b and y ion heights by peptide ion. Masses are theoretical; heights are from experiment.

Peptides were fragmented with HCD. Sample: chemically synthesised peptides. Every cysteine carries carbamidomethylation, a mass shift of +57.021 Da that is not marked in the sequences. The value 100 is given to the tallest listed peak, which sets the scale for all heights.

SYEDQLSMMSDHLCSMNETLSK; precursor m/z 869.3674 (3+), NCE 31
251.103;100 b2
935.894;77 y16²⁺
234.145;55 y2
147.113;37 y1
380.145;28 b3
660.308;27 y11²⁺
1182.549;24 y10
1069.465;23 y9
448.277;19 y4
992.436;18 y17²⁺
1113.979;18 y19²⁺
822.403;16 y7
909.435;16 y8
1319.608;11 y11
1178.500;11 y20²⁺
761.337;11 y13²⁺
892.378;11 y15²⁺
736.315;10 b6
577.319;9 y5
347.229;8 y3
495.172;7 b4
289.163;7 y5²⁺
455.221;5 y8²⁺
691.362;4 y6
1434.635;3 y12
1521.667;2 y13
826.857;2 y14²⁺
623.231;2 b5
591.778;2 y10²⁺
1056.465;1 y18²⁺
1783.748;1 y15

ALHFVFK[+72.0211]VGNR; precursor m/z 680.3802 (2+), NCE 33
1038.573;100 y8
891.505;82 y7
322.187;60 b3
792.436;60 y6
588.320;37 y9²⁺
175.119;25 y1
645.368;15 y5
469.256;15 b4
1175.632;14 y9
445.252;9 y4
346.183;8 y3
323.188;8 y5²⁺
568.324;8 b5
915.509;4 b7
715.393;3 b6
185.128;2 b2
644.862;2 y10²⁺
289.162;1 y2

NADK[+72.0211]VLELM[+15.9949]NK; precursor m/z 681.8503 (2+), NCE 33
763.402;100 y6
186.087;55 b2
862.470;50 y7
521.275;42 y4
650.318;41 y5
408.191;37 y3
501.230;35 b4
301.114;27 b3
261.156;25 y2
1062.586;25 y8
1177.613;22 y9
147.113;20 y1
600.299;13 b5

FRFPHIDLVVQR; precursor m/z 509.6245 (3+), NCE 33
729.425;100 y6
457.238;70 b7²⁺
685.357;67 b5
343.182;55 b5²⁺
614.398;51 y5
501.314;32 y4
842.509;31 y7
402.246;25 y3
175.119;17 y1
451.245;15 b3
513.780;15 b8²⁺
548.298;12 b4
304.177;11 b2
303.178;6 y2
399.724;5 b6²⁺
913.468;5 b7
563.314;4 b9²⁺
490.288;3 y8²⁺
979.568;2 y8
612.848;2 b10²⁺
1026.552;1 b8
538.814;1 y9²⁺
1125.620;1 b9
798.441;1 b6
274.653;1 b4²⁺

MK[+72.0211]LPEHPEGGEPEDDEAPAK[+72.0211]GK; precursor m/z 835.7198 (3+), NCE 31
332.164;100 b2
572.340;95 y5
1277.583;53 b11
849.379;37 y16²⁺
147.113;37 y1
404.250;31 y3
1087.498;31 y20²⁺
643.377;28 y6
1002.474;24 y9
808.402;24 b6
445.248;23 b3
614.788;21 y11²⁺
1228.569;20 y11
905.455;17 b7
204.134;15 y2
1030.956;14 y19²⁺
752.343;9 b13²⁺
679.310;8 y12²⁺
574.774;8 b10²⁺
286.674;7 y5²⁺
542.301;7 b4
1187.556;6 y21²⁺
1697.750;6 y16
1091.519;5 b9
1357.612;4 y12
639.295;3 b11²⁺
566.262;2 y10²⁺
475.287;2 y4
1148.541;2 b10
1051.455;2 b19²⁺
1131.516;2 y10
1503.678;1 b13
1034.498;1 b8

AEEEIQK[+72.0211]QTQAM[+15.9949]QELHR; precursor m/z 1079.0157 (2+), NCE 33
459.172;100 b4
201.087;68 b2
330.130;59 b3
175.119;57 y1
900.431;55 b7
900.436;55 y7
1129.537;52 b9
1129.542;52 y9
1257.596;47 b10
1257.600;47 y10
312.178;45 y2
1457.717;44 y11
425.262;38 y3
572.256;36 b5
1028.490;31 b8
1028.494;31 y8
554.305;30 y4
829.398;27 y6
1585.775;20 y12
682.363;19 y5

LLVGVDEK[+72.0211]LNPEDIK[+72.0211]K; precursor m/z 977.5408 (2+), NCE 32
801.435;100 y6
227.175;90 b2
347.229;54 y2
915.478;44 y7
1028.562;40 y8
1472.748;25 y11
383.265;24 b4
1628.838;23 y13
460.313;20 y3
1228.678;19 y9
575.340;17 y4
147.113;16 y1
1357.721;15 y10
326.244;9 b3
1727.906;9 y14
482.334;7 b5
614.843;5 y9²⁺
704.383;4 y5
926.519;4 b8
864.457;4 y14²⁺
726.403;4 b7
1571.816;3 y12
904.488;3 b15²⁺
1153.646;3 b10
786.412;2 y12²⁺
597.361;2 b6
736.878;1 y11²⁺

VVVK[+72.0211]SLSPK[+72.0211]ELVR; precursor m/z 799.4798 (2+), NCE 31
199.144;100 b2
1100.631;94 y9
900.515;87 y7
813.483;55 y6
175.119;45 y1
1013.599;39 y8
1300.747;36 y10
1399.816;19 y11
585.361;16 b5
298.213;13 b3
387.271;11 y3
698.445;7 b6
882.529;7 b8
650.877;6 y10²⁺
498.329;5 b4
785.477;5 b7
274.187;4 y2
516.314;3 y4
1324.772;2 b11
1423.841;2 b12

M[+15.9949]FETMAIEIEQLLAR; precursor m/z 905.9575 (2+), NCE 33
1155.673;100 y10
1084.636;83 y9
971.552;81 y8
1387.761;65 y12
295.111;55 b2
1286.714;48 y11
424.154;42 b3
842.509;38 y7
175.119;35 y1
1516.804;32 y13
729.425;24 y6
525.201;22 b4
600.383;21 y5
359.240;13 y3
246.156;11 y2
727.279;9 b6

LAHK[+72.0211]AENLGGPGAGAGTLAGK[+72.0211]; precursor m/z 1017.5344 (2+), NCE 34
618.346;100 y6
347.193;87 y3
276.155;42 y2
110.071;29 immonium H
722.383;19 b6
522.303;19 b4
593.341;17 b5
185.128;12 b2
949.510;11 b8
836.426;7 b7

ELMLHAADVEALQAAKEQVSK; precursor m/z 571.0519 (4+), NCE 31
147.113;100 y1
243.134;77 b2
881.419;75 b8
553.297;41 y16³⁺
680.358;36 y19³⁺
231.140;26 y4²⁺
624.317;23 b5
980.487;21 b9
695.354;20 b6
555.268;19 b10²⁺
711.358;18 b13²⁺
1180.567;16 b11
333.213;15 y3
374.174;14 b3
766.392;10 b7
988.542;9 y9
234.145;8 y2
312.662;7 b5²⁺
718.409;4 y6
461.272;4 y4
1109.530;3 b10
700.891;2 y13²⁺
330.186;2 y9³⁺
1293.651;2 b12
494.775;1 y9²⁺
651.357;1 y12²⁺

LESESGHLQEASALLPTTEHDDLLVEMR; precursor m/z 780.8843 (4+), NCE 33
778.375;100 y13²⁺
1555.742;38 y13
243.134;30 b2
1127.551;19 y9
306.159;18 y2
175.119;16 y1
990.492;15 y8
834.917;12 y14²⁺
875.466;11 y7
564.279;10 y9²⁺
1357.642;8 y11
760.439;8 y6
960.134;7 y26³⁺
534.270;7 y4
679.324;7 y11²⁺
435.202;7 y3
1256.594;7 y10
981.464;7 b9
1339.612;7 b13
729.848;6 y12²⁺
970.493;6 y17²⁺
740.321;5 b7
1181.543;5 b11
647.354;5 y5
330.166;4 b3
1668.826;4 y14
853.405;4 b8
634.791;4 b12²⁺
1458.689;4 y12
591.275;4 b11²⁺
555.757;3 b10²⁺
997.489;3 b19²⁺
670.310;3 b13²⁺
519.252;2 y13³⁺
882.444;2 b17²⁺

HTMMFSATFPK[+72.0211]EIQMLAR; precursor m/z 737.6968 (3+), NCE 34
1157.635;100 y9
175.119;47 y1
579.321;43 y9²⁺
860.466;36 y7
1060.582;23 y8
731.423;22 y6
618.339;16 y5
907.380;12 b8
501.195;11 b4
648.263;11 b5
735.295;9 b6
1054.448;8 b9
490.281;8 y4
1304.703;8 y10
239.114;6 b2
370.154;5 b3
454.194;5 b8²⁺
246.156;5 y2